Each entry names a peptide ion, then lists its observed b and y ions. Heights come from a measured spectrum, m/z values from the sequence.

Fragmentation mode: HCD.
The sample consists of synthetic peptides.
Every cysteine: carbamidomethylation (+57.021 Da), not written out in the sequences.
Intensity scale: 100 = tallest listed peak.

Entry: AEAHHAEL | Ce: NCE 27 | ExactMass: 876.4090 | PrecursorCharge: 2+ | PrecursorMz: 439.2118
132.102; 35% (y1),
201.087; 80% (b2),
273.625; 19% (b5++),
309.143; 25% (b6++),
339.172; 22% (y6++),
373.664; 100% (b7++),
403.693; 21% (y7++),
469.241; 29% (y4),
546.242; 67% (b5),
606.299; 7% (y5),
617.279; 30% (b6),
677.337; 65% (y6),
746.322; 36% (b7),
806.379; 21% (y7)
//

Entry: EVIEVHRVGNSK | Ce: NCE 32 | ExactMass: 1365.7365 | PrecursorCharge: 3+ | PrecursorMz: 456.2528
147.113; 15% (y1),
229.118; 11% (b2),
234.145; 8% (y2),
330.693; 8% (y6++),
342.202; 3% (b3),
399.222; 54% (y7++),
405.209; 8% (y4),
448.757; 68% (y8++),
504.278; 60% (y5),
513.278; 100% (y9++),
567.307; 2% (b10++),
569.820; 84% (y10++),
570.313; 47% (b5),
619.354; 5% (y11++),
660.379; 11% (y6),
797.438; 18% (y7),
896.506; 10% (y8),
1025.549; 4% (y9)
//

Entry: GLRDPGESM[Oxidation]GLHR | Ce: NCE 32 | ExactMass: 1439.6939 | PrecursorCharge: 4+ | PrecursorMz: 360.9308
156.593; 6% (y2++),
164.111; 6% (b3++),
171.113; 6% (b2),
175.119; 52% (y1),
213.135; 3% (y3++),
221.624; 18% (b4++),
241.645; 10% (y4++),
270.150; 9% (b5++),
298.661; 8% (b6++),
312.178; 58% (y2),
315.163; 10% (y5++),
327.214; 23% (b3),
333.827; 2% (y9+++),
358.679; 19% (y6++),
406.698; 1% (b8++),
423.200; 2% (y7++),
425.262; 14% (y3),
442.241; 87% (b4),
451.711; 5% (y8++),
482.283; 100% (y4),
539.294; 5% (b5),
596.315; 17% (b6),
629.319; 8% (y5),
716.351; 8% (y6),
725.358; 2% (b7),
902.415; 2% (y8)
//

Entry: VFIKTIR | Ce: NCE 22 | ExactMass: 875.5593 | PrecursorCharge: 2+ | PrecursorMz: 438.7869
175.119; 5% (y1),
247.144; 56% (b2),
259.176; 2% (y4++),
288.203; 3% (y2),
315.719; 37% (y5++),
360.228; 6% (b3),
389.251; 100% (y3),
389.253; 100% (y6++),
488.323; 1% (b4),
517.346; 59% (y4),
589.371; 2% (b5),
630.430; 97% (y5),
702.455; 1% (b6),
777.498; 12% (y6)
//

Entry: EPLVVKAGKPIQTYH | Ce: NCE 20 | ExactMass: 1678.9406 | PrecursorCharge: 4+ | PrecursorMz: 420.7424
156.077; 3% (y1),
210.598; 1% (y3++),
274.627; 1% (y4++),
319.140; 1% (y2),
338.850; 1% (y9+++),
379.695; 2% (y6++),
381.549; 22% (y10+++),
414.572; 100% (y11+++),
420.188; 2% (y3),
443.743; 1% (y7++),
447.594; 86% (y12+++),
472.253; 4% (y8++),
485.289; 39% (y13+++),
507.772; 22% (y9++),
517.640; 3% (y14+++),
548.246; 1% (y4),
566.858; 1% (b11++),
571.819; 9% (y10++),
621.354; 2% (y11++),
661.330; 1% (y5),
670.888; 1% (y12++),
758.383; 2% (y6),
1014.537; 1% (y9)
//

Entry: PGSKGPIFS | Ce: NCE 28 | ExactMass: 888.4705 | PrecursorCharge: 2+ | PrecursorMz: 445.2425
106.050; 8% (y1),
155.081; 26% (b2),
214.119; 1% (b5++),
242.114; 10% (b3),
253.118; 100% (y2),
262.645; 7% (b6++),
319.187; 32% (b7++),
370.208; 47% (b4),
392.721; 23% (b8++),
427.230; 17% (b5),
463.255; 7% (y4),
520.277; 9% (y5),
524.283; 6% (b6),
637.367; 96% (b7),
648.372; 6% (y6),
735.404; 17% (y7),
784.435; 14% (b8),
792.425; 63% (y8)
//

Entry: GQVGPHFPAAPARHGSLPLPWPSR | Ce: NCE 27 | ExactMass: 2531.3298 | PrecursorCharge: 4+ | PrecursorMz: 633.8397
175.119; 2% (y1),
180.106; 1% (y3++),
186.087; 9% (b2),
262.151; 1% (y2),
285.156; 2% (b3),
321.672; 54% (y5++),
342.177; 2% (b4),
359.204; 27% (y3),
378.214; 1% (y6++),
410.709; 1% (b8++),
426.740; 6% (y7++),
446.227; 1% (b9++),
468.262; 1% (y12+++),
481.746; 2% (b10++),
483.282; 1% (y8++),
494.257; 1% (b15+++),
523.267; 6% (b16+++),
524.292; 1% (y14+++),
545.283; 10% (y4),
560.962; 22% (b17+++),
576.289; 1% (b6),
593.313; 10% (b18+++),
604.001; 1% (y17+++),
631.008; 11% (b19+++),
642.336; 100% (y5),
643.841; 1% (b13++),
663.359; 2% (b20+++),
698.710; 1% (y19+++),
712.371; 1% (b14++),
723.357; 3% (b7),
725.385; 1% (b21+++),
731.061; 1% (y20+++),
737.407; 1% (y13++),
740.881; 1% (b15++),
750.068; 4% (y21+++),
755.420; 4% (y6),
783.091; 9% (y22+++),
784.397; 9% (b16++),
785.934; 8% (y14++),
820.410; 1% (b8),
821.452; 1% (y15++),
840.940; 65% (b17++),
852.473; 7% (y7),
856.971; 1% (y16++),
889.466; 2% (b18++),
891.447; 2% (b9),
905.497; 4% (y17++),
946.008; 24% (b19++),
962.484; 3% (b10)
//

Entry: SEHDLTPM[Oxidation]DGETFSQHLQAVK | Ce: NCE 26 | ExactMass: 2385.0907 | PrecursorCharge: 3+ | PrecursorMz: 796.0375
147.113; 29% (y1),
246.181; 6% (y2),
317.218; 17% (y3),
348.214; 5% (y6++),
354.141; 18% (b3),
445.277; 6% (y4),
469.168; 36% (b4),
529.293; 8% (y9++),
550.222; 5% (b10++),
558.361; 9% (y5),
579.817; 19% (y10++),
582.252; 34% (b5),
672.849; 18% (y12++),
683.299; 57% (b6),
695.420; 16% (y6),
852.406; 100% (y15++),
902.930; 44% (y16++),
910.510; 30% (y8),
959.472; 32% (y17++),
1016.986; 9% (y18++),
1035.447; 13% (b18++),
1057.579; 25% (y9),
1070.966; 17% (b19++),
1120.500; 20% (b20++),
1158.627; 17% (y10)
//

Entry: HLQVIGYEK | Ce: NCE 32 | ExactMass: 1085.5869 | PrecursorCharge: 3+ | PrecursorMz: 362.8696
147.113; 43% (y1),
251.150; 100% (b2),
276.155; 32% (y2),
305.166; 6% (y5++),
379.209; 70% (b3),
439.219; 9% (y3),
478.277; 59% (b4),
496.240; 73% (y4),
609.324; 15% (y5)
//

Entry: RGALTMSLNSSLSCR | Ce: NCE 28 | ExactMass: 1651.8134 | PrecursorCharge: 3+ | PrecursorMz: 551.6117
175.119; 36% (y1),
359.189; 10% (b7++),
398.251; 8% (b4),
422.182; 77% (y3),
499.299; 47% (b5),
516.269; 9% (b10++),
535.266; 56% (y4),
622.298; 72% (y5),
630.339; 59% (b6),
709.330; 70% (y6),
717.371; 100% (b7),
823.373; 88% (y7),
830.455; 76% (b8),
944.498; 12% (b9)
//